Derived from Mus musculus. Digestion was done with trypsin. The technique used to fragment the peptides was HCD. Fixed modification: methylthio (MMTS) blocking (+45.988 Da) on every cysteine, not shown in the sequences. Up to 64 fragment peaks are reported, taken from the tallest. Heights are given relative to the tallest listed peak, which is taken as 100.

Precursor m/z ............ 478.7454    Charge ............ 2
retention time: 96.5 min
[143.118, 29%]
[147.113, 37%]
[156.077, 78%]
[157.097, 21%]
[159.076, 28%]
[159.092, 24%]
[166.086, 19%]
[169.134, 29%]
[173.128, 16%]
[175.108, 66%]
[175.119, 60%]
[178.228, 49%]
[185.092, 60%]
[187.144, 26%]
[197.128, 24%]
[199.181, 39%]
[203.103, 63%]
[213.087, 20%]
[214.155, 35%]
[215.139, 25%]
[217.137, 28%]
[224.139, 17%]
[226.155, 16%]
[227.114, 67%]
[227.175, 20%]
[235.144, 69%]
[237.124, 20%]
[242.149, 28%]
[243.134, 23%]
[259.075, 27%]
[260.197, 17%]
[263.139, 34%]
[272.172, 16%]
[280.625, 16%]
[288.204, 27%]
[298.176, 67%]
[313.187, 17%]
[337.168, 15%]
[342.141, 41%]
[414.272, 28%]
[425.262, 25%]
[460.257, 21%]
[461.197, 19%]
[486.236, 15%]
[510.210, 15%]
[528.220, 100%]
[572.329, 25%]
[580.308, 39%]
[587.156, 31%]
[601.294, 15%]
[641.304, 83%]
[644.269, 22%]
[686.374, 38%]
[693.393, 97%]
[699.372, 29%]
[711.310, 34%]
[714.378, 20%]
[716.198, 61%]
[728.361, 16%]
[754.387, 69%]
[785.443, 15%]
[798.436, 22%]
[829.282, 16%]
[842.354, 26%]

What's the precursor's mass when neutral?
955.476 Da, found by subtracting 1.00728 from the m/z and multiplying the difference by 2.

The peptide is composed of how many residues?
Peptide length = 8 residues.

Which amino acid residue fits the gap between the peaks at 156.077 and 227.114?
Observed difference: 71.037. Matching residue: alanine (A). Residue mass: 71.037.

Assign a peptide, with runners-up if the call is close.
TTIIWDAH - 0.99

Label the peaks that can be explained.
528.220 = y4, 641.304 = y5, 156.077 = y1, 754.387 = y6, 298.176 = b3-H2O, 227.114 = y2, 175.108 = a2, 203.103 = b2, 185.092 = b2-H2O, 342.141 = y3, 159.092 = Imm-W, 510.210 = y4-H2O, 486.236 = internal IWDA

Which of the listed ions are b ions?
b2.

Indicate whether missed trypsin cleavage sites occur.
Missed cleavages: none.